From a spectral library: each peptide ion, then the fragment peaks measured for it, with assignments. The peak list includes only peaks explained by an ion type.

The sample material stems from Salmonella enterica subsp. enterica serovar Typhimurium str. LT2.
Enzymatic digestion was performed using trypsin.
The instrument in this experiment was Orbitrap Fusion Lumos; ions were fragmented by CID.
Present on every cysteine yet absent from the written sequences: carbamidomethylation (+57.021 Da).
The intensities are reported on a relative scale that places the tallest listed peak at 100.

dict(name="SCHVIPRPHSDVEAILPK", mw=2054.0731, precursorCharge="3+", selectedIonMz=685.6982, m_z=np.array([226.155, 244.166, 357.250, 367.119, 385.130, 456.203, 484.198, 541.372, 569.287, 597.283, 603.345, 643.808, 656.690, 729.908, 757.863, 769.482, 786.450, 793.381, 835.984, 849.923, 904.513, 906.465, 971.542, 1205.652]), height=np.array([2, 10, 2, 3, 13, 5, 21, 3, 2, 25, 100, 5, 3, 70, 7, 4, 59, 15, 51, 35, 34, 37, 2, 2]), assignment=["y2-H2O", "y2", "y3", "b3-H2O", "b3", "a4", "b4", "y5", "a5", "b5", "y16^3", "b11^2", "y17^3", "y13^2", "b13^2", "y7", "y14^2", "b14^2", "y15^2", "b15^2", "y16^2", "b16^2", "y9", "y11"])
Estimated probability: 0.99